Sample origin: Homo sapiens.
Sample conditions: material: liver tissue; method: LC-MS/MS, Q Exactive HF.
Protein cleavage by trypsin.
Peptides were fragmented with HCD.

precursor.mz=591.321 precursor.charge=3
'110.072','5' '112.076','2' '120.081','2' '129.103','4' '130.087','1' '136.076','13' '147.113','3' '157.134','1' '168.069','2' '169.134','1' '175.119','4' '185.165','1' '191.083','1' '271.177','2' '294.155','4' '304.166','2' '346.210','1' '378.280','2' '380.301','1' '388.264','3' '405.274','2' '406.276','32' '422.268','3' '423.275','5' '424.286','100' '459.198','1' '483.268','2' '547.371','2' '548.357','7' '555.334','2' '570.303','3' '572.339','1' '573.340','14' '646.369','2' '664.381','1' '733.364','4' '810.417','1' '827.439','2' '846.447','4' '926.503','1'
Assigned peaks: imm(Y) = 136.076 | imm(H) = 110.072 | y6 = 733.364 | a1 = 129.103 | b2 = 294.155 | y7 = 846.447 | y5 = 570.303 | y1 = 147.113 | y4 = 483.268 | b7 = 827.439 | b6-H2O = 646.369 | b6 = 664.381 | y3 = 346.210 | y1-NH3 = 130.087 | b8 = 926.503 | internal-YSHA = 459.198
Sequence: [+43.0058]-LHGLVTYVIYSHAQK
Probability correct: 99%
Modifications: carbamylation on the N-terminus
Chemical formula: C82H126N22O22
Calculated monoisotopic mass: 1770.9417 Da
Share of listed intensity explained: 21%
Bond coverage: 9 of 14
Source protein: Glycine N-acyltransferase (GLYAT, Q6IB77)